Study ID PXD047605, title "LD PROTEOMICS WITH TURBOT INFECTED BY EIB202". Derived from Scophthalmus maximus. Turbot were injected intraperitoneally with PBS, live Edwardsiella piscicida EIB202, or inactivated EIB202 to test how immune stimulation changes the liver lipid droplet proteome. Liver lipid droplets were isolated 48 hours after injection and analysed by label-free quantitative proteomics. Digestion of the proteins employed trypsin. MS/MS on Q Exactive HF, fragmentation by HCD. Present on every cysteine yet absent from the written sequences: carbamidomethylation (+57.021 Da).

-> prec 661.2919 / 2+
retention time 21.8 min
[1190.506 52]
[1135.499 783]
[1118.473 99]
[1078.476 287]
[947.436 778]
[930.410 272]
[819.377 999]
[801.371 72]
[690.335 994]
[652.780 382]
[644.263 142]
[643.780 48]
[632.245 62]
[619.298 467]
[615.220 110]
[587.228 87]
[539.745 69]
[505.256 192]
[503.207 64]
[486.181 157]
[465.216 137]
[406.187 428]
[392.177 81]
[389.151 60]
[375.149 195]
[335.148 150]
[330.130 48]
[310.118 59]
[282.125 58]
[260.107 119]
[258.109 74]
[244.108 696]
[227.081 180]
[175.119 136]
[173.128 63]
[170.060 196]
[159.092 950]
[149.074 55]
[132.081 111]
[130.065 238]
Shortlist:
1. WGMQEANVACR 0.99
Modifications: only the fixed ones
Precursor mass error: -0.8 ppm
Share of listed intensity explained: 86%
Observed mass: 1320.569 Da
Peak annotations: 159.092 [immonium W]; 175.119 [y1+]; 244.108 [b2+]; 258.109 [QE internal]; 260.107 [MQ internal]; 335.148 [y2+]; 375.149 [b3+]; 389.151 [MQE internal]; 406.187 [y3+]; 465.216 [y8-H2O++]; 486.181 [b4-NH3+]; 503.207 [b4+]; 505.256 [y4+]; 539.745 [y9++]; 615.220 [b5-NH3+]; 619.298 [y5+]; 632.245 [b5+]; 652.780 [precursor-NH3++]; 690.335 [y6+]; 801.371 [y7-H2O+]; 819.377 [y7+]; 930.410 [y8-NH3+]; 947.436 [y8+]; 1078.476 [y9+]; 1118.473 [y10-NH3+]; 1135.499 [y10+]